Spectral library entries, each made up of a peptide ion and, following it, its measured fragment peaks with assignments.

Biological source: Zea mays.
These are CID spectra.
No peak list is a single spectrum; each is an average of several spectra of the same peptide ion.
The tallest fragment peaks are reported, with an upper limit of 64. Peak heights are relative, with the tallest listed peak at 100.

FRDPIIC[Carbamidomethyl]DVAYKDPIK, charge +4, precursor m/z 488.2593
{276.060, 24} (C[Carbamidomethyl]D internal)
{301.171, 35}
{357.243, 71} (y3)
{360.194, 20}
{375.121, 15} (C[Carbamidomethyl]DV internal)
{389.145, 17} (IC[Carbamidomethyl]D internal)
{390.141, 7}
{409.239, 8}
{419.197, 80} (b3)
{431.230, 38}
{446.160, 15} (C[Carbamidomethyl]DVA internal)
{454.273, 18}
{472.271, 28} (y4)
{476.249, 13}
{478.220, 17} (AYKD internal)
{496.247, 12}
{502.265, 9}
{516.248, 96} (b4)
{524.774, 15} (y9++)
{555.294, 11}
{581.231, 12}
{582.348, 16} (y5-H2O)
{591.308, 4}
{600.365, 51} (y5)
{601.334, 100} (a5)
{604.800, 22} (y10++)
{605.798, 29}
{609.222, 17}
{611.329, 15} (b5-H2O)
{629.330, 99} (b5)
{659.361, 14}
{661.328, 21} (y11++)
{661.836, 34}
{667.298, 23} (b11-NH3++)
{674.308, 24}
{674.351, 12}
{686.378, 13}
{692.304, 35}
{696.361, 7}
{713.303, 13}
{718.361, 12}
{742.410, 17} (b6)
{763.423, 53} (y6)
{775.419, 19}
{780.367, 24}
{834.462, 82} (y7)
{835.310, 10}
{851.417, 35}
{852.345, 41}
{862.425, 11}
{933.525, 21} (y8)
{964.487, 9}
{965.426, 20}
{1048.548, 31} (y9)
{1208.593, 17} (y10)
Confidence: high, 99%

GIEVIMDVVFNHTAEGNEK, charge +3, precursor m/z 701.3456
{300.149, 32} (b3)
{399.217, 25} (b4)
{512.297, 18} (b5)
{623.289, 20} (y11++)
{673.321, 21}
{730.334, 50} (y13++)
{748.335, 16} (y7)
{787.339, 12} (y14-NH3++)
{795.854, 92} (y14++)
{843.892, 9} (y15-NH3++)
{852.395, 100} (y15++)
{885.396, 12} (y8)
{901.928, 56} (y16++)
{958.449, 12}
{966.449, 60} (y17++)
{999.441, 14} (y9)
{1146.499, 20} (y10)
Confidence: high, 99%

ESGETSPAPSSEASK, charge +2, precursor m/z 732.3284
{256.088, 3} (b3-H2O)
{274.099, 4} (b3)
{305.177, 3} (y3)
{357.134, 6}
{385.128, 8} (b4-H2O)
{403.139, 11} (b4)
{437.212, 5} (y9++)
{444.163, 2}
{458.180, 2}
{468.164, 7}
{480.728, 3} (y10++)
{486.175, 15} (b5-H2O)
{504.186, 12} (b5)
{521.247, 3} (y5)
{527.201, 3}
{529.180, 3}
{537.185, 9}
{538.182, 3}
{545.210, 4}
{546.199, 3}
{555.195, 24}
{563.221, 5} (a6)
{573.206, 26} (b6-H2O)
{591.216, 23} (b6)
{608.278, 4} (y6)
{615.277, 3} (y13-H2O++)
{624.281, 5} (y13++)
{652.250, 3}
{667.794, 3} (y14++)
{670.262, 3} (b7-H2O)
{676.214, 3}
{687.321, 2} (y7-H2O)
{705.330, 51} (y7)
{714.307, 10}
{723.312, 17} (precursor-H2O++)
{741.296, 8} (b8-H2O)
{759.304, 14} (b8)
{776.367, 10} (y8)
{790.357, 2}
{855.407, 2} (y9-H2O)
{873.419, 100} (y9)
{960.448, 41} (y10)
{1061.496, 26} (y11)
{1190.547, 2}
{1247.557, 3} (y13)
Confidence: high, 99%